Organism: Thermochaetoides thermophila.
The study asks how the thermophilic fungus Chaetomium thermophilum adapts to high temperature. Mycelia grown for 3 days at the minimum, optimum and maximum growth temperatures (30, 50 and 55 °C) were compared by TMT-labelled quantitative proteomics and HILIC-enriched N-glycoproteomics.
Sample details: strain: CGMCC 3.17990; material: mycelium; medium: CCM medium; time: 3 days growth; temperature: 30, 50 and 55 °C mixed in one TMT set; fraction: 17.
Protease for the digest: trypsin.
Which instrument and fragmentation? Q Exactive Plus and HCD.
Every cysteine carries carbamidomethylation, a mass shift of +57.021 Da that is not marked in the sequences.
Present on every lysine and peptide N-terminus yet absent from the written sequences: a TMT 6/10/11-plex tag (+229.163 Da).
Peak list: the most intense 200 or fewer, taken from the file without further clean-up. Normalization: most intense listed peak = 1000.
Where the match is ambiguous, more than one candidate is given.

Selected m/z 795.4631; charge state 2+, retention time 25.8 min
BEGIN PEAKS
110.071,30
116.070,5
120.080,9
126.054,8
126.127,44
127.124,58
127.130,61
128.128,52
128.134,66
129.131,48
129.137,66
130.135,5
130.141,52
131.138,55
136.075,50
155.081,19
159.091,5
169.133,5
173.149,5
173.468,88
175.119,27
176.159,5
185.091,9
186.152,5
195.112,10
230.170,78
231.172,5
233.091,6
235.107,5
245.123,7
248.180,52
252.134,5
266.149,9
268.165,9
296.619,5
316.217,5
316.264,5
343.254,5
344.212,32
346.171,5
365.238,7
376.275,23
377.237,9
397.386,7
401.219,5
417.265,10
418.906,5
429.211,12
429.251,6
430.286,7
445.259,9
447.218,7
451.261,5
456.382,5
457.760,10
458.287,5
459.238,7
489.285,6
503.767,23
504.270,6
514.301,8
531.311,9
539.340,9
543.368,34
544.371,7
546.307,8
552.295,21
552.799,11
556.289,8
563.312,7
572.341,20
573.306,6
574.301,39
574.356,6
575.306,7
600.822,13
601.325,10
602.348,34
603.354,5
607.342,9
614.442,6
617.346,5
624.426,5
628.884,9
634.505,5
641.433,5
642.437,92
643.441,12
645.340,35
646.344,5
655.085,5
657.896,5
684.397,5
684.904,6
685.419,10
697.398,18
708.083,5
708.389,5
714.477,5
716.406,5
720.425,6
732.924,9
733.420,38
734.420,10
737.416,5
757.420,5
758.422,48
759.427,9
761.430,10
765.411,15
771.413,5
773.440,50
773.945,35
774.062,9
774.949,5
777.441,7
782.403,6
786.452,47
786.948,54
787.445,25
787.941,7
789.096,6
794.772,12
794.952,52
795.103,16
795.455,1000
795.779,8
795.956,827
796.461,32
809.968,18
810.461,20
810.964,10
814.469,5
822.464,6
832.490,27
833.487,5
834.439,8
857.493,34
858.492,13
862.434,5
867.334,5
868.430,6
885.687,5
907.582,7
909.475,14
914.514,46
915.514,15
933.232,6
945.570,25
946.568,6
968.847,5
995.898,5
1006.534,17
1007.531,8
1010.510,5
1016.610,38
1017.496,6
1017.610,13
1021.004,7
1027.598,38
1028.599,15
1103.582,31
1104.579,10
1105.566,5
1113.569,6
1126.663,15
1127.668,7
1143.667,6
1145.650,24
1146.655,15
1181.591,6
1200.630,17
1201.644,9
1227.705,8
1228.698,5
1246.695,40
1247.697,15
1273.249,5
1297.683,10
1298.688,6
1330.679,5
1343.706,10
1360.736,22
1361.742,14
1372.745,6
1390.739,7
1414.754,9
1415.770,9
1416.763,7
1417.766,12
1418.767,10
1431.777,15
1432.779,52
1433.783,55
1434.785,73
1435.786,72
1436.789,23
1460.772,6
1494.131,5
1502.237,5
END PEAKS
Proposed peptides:
1. NTEALVGLVTTSR [high]
PTMs: only the fixed ones
Elemental formula: C65[13C]4H121N18[15N]O23
Calculated monoisotopic mass: 1588.8987 Da
Precursor error: +8.1 ppm
Bond coverage: 11 of 12
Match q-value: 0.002
From protein: PCI domain-containing protein (CTHT_0005900, G0RY95)
Protein's organism: Chaetomium thermophilum
Observed mass: 1588.912 Da
Labelled peaks:
y1: 175.12
y5: 563.31
y7: 733.42
y8: 832.49
y9: 945.57
y10: 1016.61
y11: 1145.65
y12: 1246.70
b1: 344.21
b2: 445.26
b3: 574.30
b4: 645.34
b5: 758.42
b6: 857.49
b7: 914.51
b8: 1027.60
b9: 1126.66
b10: 1227.71
y2-NH3: 245.12
y3-NH3: 346.17
y4-NH3: 447.22
y8-H2O: 814.47
b3-H2O: 556.29
a1: 316.22
a2: 417.27
a3: 546.31
a4: 617.35
prec-H2O²⁺: 786.45
prec-NH3²⁺: 786.95
prec²⁺: 795.46
tag ion: 230.17
tag reporter: 126.13
tag reporter: 127.12
tag reporter: 127.13
tag reporter: 128.13
tag reporter: 128.13
tag reporter: 129.13
tag reporter: 129.14
tag reporter: 130.14
tag reporter: 130.14
tag reporter: 131.14
tag ion M+1: 231.17
b3 M+1: 575.31
b4 M+1: 646.34
y7 M+1: 734.42
b5 M+1: 759.43
prec-NH3²⁺ M+1: 787.45
prec-NH3²⁺ M+2: 787.94
prec²⁺ M+1: 795.96
prec²⁺ M+2: 796.46
y8 M+1: 833.49
b6 M+1: 858.49
b7 M+1: 915.51
y9 M+1: 946.57
y10 M+1: 1017.61
b8 M+1: 1028.60
b9 M+1: 1127.67
y11 M+1: 1146.66
b10 M+1: 1228.70
y12 M+1: 1247.70